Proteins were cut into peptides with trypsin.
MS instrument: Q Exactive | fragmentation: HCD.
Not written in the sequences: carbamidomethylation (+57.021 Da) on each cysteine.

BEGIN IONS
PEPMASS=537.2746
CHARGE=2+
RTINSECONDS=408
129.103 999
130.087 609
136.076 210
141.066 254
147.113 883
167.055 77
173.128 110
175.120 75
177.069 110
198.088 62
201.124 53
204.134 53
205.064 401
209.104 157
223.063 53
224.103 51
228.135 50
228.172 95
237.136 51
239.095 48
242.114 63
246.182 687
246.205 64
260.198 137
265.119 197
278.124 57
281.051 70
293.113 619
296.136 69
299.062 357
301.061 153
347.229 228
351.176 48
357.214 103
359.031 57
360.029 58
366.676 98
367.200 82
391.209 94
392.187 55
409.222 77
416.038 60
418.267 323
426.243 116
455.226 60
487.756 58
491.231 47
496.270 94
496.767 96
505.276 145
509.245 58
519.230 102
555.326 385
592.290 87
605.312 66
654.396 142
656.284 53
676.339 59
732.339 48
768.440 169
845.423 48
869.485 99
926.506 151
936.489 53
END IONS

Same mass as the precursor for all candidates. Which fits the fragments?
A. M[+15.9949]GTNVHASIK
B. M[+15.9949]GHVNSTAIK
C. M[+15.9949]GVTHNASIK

Candidate A. How many b and y ions does each candidate match? 12 for A, 6 for B and 8 for C.

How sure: confident
Peak identities: 129.103 (y1-H2O), 130.087 (y1-NH3), 141.066 (b2-CH4SO), 147.113 (y1), 177.069 (a2), 205.064 (b2), 242.114 (b3-CH4SO), 260.198 (y2), 278.124 (int HAS-H2O), 296.136 (int HAS), 347.229 (y3), 351.176 (int NVH), 409.222 (int HASI), 418.267 (y4), 426.243 (y8-H2O^2+), 455.226 (b5-CH4SO), 491.231 (a5), 505.276 (p-CH4SO^2+), 519.230 (b5), 555.326 (y5), 654.396 (y6), 656.284 (b6), 768.440 (y7), 869.485 (y8), 926.506 (y9)